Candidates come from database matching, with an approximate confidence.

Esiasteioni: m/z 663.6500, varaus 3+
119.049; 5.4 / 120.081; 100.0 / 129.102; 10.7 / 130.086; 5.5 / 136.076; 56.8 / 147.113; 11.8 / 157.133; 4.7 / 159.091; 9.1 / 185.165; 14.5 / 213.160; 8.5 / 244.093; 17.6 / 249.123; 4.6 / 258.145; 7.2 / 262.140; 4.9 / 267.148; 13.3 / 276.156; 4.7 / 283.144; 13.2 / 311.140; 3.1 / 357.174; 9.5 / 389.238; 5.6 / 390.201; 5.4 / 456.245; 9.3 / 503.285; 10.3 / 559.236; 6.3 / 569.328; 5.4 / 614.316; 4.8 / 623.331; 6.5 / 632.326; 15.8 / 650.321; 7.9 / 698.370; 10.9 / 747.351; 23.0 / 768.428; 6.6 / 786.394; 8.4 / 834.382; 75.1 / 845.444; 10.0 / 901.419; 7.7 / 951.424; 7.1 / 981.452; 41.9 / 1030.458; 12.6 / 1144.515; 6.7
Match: LVDQIEFYFSDENLEK
Est. probability: 90%
Modified residues: none
Bonds covered: 13 of 15
Protein: La-related protein 6 (LARP6, Q9BRS8)
Residues the ladder does not order: L1-V2, D3-Q4
Annotation:
119.049; 5.4 = ? / 120.081; 100.0 = immonium F / 129.102; 10.7 = y1-18 / 130.086; 5.5 = y1-17 / 136.076; 56.8 = immonium Y / 147.113; 11.8 = y1 / 157.133; 4.7 = ? / 159.091; 9.1 = ? / 185.165; 14.5 = a2 / 213.160; 8.5 = b2 / 244.093; 17.6 = internal-DQ / 249.123; 4.6 = ? / 258.145; 7.2 = y2-18 / 262.140; 4.9 = ? / 267.148; 13.3 = ? / 276.156; 4.7 = y2 / 283.144; 13.2 = internal-FY-28 / 311.140; 3.1 = internal-FY / 357.174; 9.5 = internal-DQI / 389.238; 5.6 = y3 / 390.201; 5.4 = internal-IEF / 456.245; 9.3 = b4 / 503.285; 10.3 = y4 / 559.236; 6.3 = ? / 569.328; 5.4 = b5 / 614.316; 4.8 = y5-18 / 623.331; 6.5 = ? / 632.326; 15.8 = y5 / 650.321; 7.9 = ? / 698.370; 10.9 = b6 / 747.351; 23.0 = y6 / 768.428; 6.6 = ? / 786.394; 8.4 = ? / 834.382; 75.1 = y7 / 845.444; 10.0 = b7 / 901.419; 7.7 = ? / 951.424; 7.1 = ? / 981.452; 41.9 = y8 / 1030.458; 12.6 = ? / 1144.515; 6.7 = y9

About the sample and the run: The sample was sourced from Homo sapiens. The protease here was trypsin. The data were collected using HCD fragmentation.